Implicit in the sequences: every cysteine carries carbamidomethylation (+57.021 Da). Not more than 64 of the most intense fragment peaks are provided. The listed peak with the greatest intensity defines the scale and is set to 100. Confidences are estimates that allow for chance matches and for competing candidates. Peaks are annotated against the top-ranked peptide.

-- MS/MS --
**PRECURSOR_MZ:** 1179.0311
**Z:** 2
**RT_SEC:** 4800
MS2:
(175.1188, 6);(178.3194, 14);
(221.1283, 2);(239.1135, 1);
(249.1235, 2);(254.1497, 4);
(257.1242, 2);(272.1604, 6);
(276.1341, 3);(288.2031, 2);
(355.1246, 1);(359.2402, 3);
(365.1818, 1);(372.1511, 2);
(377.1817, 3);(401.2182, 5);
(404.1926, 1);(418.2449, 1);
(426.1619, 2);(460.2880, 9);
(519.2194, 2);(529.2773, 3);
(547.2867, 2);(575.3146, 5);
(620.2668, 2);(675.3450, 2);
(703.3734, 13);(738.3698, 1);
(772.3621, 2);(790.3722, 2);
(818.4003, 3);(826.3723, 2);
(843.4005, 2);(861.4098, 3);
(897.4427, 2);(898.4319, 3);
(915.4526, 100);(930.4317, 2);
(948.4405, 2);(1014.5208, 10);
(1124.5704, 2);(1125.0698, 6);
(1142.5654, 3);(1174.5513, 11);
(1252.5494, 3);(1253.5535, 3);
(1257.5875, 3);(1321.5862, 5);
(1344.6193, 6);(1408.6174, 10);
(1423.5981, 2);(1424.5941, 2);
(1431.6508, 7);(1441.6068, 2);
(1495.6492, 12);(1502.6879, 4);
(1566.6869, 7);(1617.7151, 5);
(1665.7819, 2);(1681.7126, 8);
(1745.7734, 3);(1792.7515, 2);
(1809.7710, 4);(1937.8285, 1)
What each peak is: [(175.12, "y1"), (221.13, "int. TF-CO"), (249.12, "int. TF"), (254.15, "b3-H2O"), (257.12, "int. QQ"), (272.16, "b3"), (276.13, "int. FQ"), (288.20, "y2"), (359.24, "y3"), (372.15, "int. QQN(+0.98)"), (377.18, "int. TFQ"), (401.22, "b4-H2O"), (404.19, "int. FQQ"), (460.29, "y4"), (519.22, "int. FQQN(+0.98)"), (529.28, "b5-H2O"), (547.29, "b5"), (575.31, "y5"), (675.35, "b6"), (703.37, "y6"), (772.36, "b7-H2O"), (790.37, "b7"), (818.40, "y7"), (843.40, "b8-H2O"), (861.41, "b8"), (897.44, "y8-H2O"), (898.43, "y8-NH3"), (915.45, "y8"), (930.43, "b9-H2O"), (948.44, "b9"), (1014.52, "y9"), (1174.55, "y10"), (1257.59, "y11-CH4SO"), (1321.59, "y11"), (1344.62, "y12-CH4SO"), (1408.62, "y12"), (1423.60, "b13-H2O"), (1424.59, "b13-H2O isotope"), (1431.65, "y13-CH4SO"), (1441.61, "b13"), (1495.65, "y13"), (1502.69, "y14-CH4SO"), (1566.69, "y14"), (1617.72, "y15-CH4SO"), (1681.71, "y15"), (1745.77, "y16-CH4SO"), (1792.75, "y16-NH3"), (1809.77, "y16"), (1937.83, "y17")]
Leading candidate: GLTFQQN(+0.98)ASSM(+15.99)CVPDQDTAIR isolated at M+1
P(correct): 90%
Elemental formula: C96H154N28O37S2
Bonds covered: 18 of 20

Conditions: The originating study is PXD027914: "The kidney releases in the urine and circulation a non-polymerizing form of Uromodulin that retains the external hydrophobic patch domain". This sample is of Homo sapiens origin. Sample details: method: Orbitrap Fusion Lumos, trypsin digest, EThcD. Proteins were digested with trypsin. Ions fragmented via HCD.